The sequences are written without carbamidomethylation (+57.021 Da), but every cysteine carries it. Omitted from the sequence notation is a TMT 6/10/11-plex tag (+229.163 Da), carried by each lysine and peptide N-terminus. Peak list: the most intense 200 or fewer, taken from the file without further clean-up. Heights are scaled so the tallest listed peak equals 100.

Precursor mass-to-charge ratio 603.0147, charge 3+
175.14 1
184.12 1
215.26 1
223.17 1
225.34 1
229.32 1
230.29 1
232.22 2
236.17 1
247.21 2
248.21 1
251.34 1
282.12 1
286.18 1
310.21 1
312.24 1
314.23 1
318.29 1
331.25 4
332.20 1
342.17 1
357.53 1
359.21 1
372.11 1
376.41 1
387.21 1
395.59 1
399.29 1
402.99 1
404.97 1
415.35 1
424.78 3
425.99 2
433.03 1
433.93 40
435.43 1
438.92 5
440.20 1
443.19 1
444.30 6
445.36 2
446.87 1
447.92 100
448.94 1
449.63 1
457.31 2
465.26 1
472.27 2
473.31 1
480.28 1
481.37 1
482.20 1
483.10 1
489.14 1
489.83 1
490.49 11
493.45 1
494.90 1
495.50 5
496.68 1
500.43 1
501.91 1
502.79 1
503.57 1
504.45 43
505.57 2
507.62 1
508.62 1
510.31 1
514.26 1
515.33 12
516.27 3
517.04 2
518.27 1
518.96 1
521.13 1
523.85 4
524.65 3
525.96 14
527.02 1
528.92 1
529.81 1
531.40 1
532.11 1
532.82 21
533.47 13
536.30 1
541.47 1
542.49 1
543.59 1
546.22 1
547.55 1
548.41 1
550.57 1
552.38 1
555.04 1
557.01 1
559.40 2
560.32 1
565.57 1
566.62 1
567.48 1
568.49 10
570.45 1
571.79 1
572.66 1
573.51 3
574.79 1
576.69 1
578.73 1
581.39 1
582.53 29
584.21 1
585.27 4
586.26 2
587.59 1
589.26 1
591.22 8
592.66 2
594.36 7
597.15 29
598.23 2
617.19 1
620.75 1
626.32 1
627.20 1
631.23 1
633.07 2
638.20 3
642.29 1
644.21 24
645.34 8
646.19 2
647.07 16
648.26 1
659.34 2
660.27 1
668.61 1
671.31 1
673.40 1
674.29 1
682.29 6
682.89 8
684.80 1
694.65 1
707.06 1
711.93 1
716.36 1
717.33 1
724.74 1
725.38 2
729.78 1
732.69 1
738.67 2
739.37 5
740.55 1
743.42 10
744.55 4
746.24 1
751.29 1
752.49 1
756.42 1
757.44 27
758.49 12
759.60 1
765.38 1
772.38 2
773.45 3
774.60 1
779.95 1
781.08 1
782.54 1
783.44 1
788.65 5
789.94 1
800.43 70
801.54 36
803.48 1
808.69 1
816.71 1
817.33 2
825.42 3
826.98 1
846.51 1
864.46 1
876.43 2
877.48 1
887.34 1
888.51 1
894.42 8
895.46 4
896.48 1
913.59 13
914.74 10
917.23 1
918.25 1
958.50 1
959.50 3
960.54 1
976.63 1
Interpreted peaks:
| m/z | ion |
|---|---|
| 447.92 | b6++ |
| 504.45 | b7++ |
| 515.33 | y5 |
| 516.27 | y5 iso1 |
| 523.85 | b8-H2O++ |
| 525.96 | y10++ |
| 532.82 | b8++ |
| 582.53 | b9++ |
| 585.27 | b3 |
| 586.26 | b3 iso1 |
| 597.15 | precursor-H2O+++ |
| 644.21 | y6 |
| 645.34 | y6 iso1 |
| 647.07 | b10++ |
| 659.34 | y13-H2O++ |
| 682.29 | b11++ |
| 743.42 | y7 |
| 744.55 | y7 iso1 |
| 757.44 | b5 |
| 758.49 | b5 iso1 |
| 788.65 | b13++ |
| 800.43 | y8 |
| 801.54 | y8 iso1 |
| 894.42 | b6 |
| 895.46 | b6 iso1 |
| 913.59 | y9 |
| 914.74 | y9 iso1 |
Shortlist:
1) ELLGDHLGVEALVGR | 99%
Modifications: only the fixed ones | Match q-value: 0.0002 | Protein match: DNA double-strand break repair Rad50 ATPase (PAPYR_5885, A0ABQ8UKV2) | Protein positions: 3572-3586 | Species: Paratrimastix pyriformis | Neutral mass: 1806.022 Da | Order not fixed by the main ion series: E1-L3, G4-D5, L12-V13, G14-R15

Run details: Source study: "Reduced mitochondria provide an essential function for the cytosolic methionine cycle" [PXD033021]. Organism: Paratrimastix pyriformis. Experimental condition: material: cells; tmt channels: differential centrifugation subcellular fractions (LOPIT). The sample was digested using trypsin. The measurements used Orbitrap Fusion as the mass spectrometer and CID for fragmentation. Expect fragment mass errors of up to 0.5 m/z.